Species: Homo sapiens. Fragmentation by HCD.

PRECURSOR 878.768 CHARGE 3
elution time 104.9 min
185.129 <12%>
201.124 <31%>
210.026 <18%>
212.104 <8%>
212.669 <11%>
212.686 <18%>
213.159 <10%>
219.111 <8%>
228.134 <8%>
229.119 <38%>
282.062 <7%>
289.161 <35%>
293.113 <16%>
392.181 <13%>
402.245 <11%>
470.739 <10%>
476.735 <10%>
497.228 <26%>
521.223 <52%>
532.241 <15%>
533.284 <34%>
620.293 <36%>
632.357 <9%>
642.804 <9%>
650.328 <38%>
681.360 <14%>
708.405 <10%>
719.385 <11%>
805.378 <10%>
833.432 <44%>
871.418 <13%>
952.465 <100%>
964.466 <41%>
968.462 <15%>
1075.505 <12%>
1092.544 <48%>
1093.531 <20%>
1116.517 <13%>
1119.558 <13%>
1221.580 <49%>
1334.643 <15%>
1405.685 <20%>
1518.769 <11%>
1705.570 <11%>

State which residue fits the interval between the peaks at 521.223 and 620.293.
Measured gap 99.070 versus residue mass 99.068: a match to valine (V).

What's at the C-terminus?
Arginine, i.e. R.

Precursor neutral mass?
It is 2633.282 Da, since (m/z − 1.00728) × 3 gives that value.

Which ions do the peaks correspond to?
185.129: internal LA | 201.124: a2 | 228.134: internal LGG | 229.119: b2 | 289.161: y3 | 293.113: internal EY | 392.181: b3 | 402.245: y4 | 521.223: b4 | 533.284: y5 | 620.293: b5 | 632.357: y6 | 719.385: y7 | 833.432: y8 | 964.466: y9 | 1075.505: y10-NH3 | 1092.544: y10 | 1116.517: b10 | 1221.580: y11 | 1334.643: y12 | 1405.685: y13 | 1518.769: y14

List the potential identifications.
VEYEVPEAAQLALEQMNSVMLGGR (0.99)

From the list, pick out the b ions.
b2, b3, b4, b5 and b10.

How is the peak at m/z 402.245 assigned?
The peak at m/z 402.245 comes from y4, that is, the last 4 residues (LGGR), charge 1+.

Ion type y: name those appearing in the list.
y3, y4, y5, y6, y7, y8, y9, y10, y11, y12, y13 and y14.

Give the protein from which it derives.
Poly(U)-binding-splicing factor PUF60 (PUF60, Q9UHX1), residues 175 to 198.